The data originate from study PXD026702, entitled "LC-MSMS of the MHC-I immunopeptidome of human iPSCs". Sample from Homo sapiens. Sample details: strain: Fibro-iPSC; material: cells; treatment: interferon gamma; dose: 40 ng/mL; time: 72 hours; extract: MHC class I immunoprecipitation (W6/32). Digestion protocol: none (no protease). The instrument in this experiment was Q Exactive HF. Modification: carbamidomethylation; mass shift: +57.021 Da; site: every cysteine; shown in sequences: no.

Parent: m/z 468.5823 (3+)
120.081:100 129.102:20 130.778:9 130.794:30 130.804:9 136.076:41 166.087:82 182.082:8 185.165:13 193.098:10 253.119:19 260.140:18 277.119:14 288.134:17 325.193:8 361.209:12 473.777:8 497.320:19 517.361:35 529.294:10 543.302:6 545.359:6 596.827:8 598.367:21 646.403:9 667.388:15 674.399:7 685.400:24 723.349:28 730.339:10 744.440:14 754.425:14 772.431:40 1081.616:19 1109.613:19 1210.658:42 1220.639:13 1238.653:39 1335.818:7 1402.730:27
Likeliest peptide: RKFLESKGYEF
Probability correct: 0.99
Modifications: none
Chemical formula: C66H98N16O18
Backbone bonds with an ion: 5 of 10
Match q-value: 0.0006
Protein: Glutamine--fructose-6-phosphate aminotransferase [isomerizing] 2 (GFPT2, O94808)
Protein positions: 130-140
Organism: Homo sapiens
Precursor neutral mass: 1402.725 Da
What each peak is: 120.08 Imm-F, 166.09 y1, 1210.66 a10, 136.08 Imm-Y, 1238.65 b10, 517.36 a4, 1081.62 a9, 1109.61 b9, 277.12 y2-18, 1220.64 b10-18, 730.34 y6, 646.40 a5, 473.78 b8^2+, 674.40 b5, 545.36 b4
Probably mixed in: RQVLTSSF, 2+, precursor 469.26. Ions: 253.12 y2, 497.32 b4, 598.37 b5, 685.40 b6, 772.43 b7